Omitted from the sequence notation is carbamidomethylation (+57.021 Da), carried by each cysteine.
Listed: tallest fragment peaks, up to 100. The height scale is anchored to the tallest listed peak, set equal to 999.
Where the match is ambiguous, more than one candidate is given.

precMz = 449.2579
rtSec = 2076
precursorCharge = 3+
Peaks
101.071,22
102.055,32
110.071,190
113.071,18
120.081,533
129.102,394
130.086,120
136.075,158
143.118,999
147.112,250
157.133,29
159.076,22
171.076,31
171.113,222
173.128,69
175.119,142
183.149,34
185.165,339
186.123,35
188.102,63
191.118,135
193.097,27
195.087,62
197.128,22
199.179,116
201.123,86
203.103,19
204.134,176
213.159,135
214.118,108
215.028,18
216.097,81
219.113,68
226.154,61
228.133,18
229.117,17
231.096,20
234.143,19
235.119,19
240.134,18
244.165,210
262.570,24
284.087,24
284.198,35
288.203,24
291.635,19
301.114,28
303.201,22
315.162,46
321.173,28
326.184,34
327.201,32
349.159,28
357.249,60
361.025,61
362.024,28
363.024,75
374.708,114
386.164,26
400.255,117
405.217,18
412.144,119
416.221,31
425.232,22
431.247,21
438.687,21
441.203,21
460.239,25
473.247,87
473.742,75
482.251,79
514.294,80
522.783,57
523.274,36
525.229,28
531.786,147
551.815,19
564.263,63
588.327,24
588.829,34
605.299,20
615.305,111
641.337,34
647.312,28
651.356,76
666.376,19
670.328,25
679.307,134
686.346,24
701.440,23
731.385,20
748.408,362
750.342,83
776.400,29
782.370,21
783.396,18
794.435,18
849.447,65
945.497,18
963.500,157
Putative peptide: GIIVNTPHNPVGK
Confidence: secure
Modified residues: none | Precursor mass error: +0.4 ppm | Share of listed intensity explained: 59% | Neutral mass: 1344.752 Da | Residues whose order the peaks leave open: G1-I2
Peak identities:
  110.071 imm(H)
  129.102 y1-H2O
  130.086 y1-NH3
  143.118 a2
  147.112 y1
  171.113 b2
  185.165 internal-IV-CO
  186.123 y2-H2O
  188.102 internal-NT-CO
  197.128 internal-PV
  204.134 y2
  213.159 internal-IV
  214.118 internal-VN
  216.097 internal-NT
  235.119 internal-PH
  284.198 b3
  303.201 y3
  326.184 y6++
  327.201 internal-IVN
  349.159 internal-PHN
  374.708 y7++
  400.255 y4
  416.221 y8-H2O++
  425.232 y8++
  473.247 y9-H2O++
  473.742 y9-NH3++
  482.251 y9++
  514.294 y5
  522.783 y10-H2O++
  523.274 y10-NH3++
  531.786 y10++
  588.327 y11++
  588.829 y11++ 13C
  651.356 y6
  731.385 y7-NH3
  748.408 y7
  849.447 y8
  945.497 y9-H2O
  963.500 y9

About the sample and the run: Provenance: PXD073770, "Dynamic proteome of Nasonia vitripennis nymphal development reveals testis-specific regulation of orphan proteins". Sample source (organism): Nasonia vitripennis. Protease for the digest: trypsin. The instrument in this experiment was Q Exactive HF.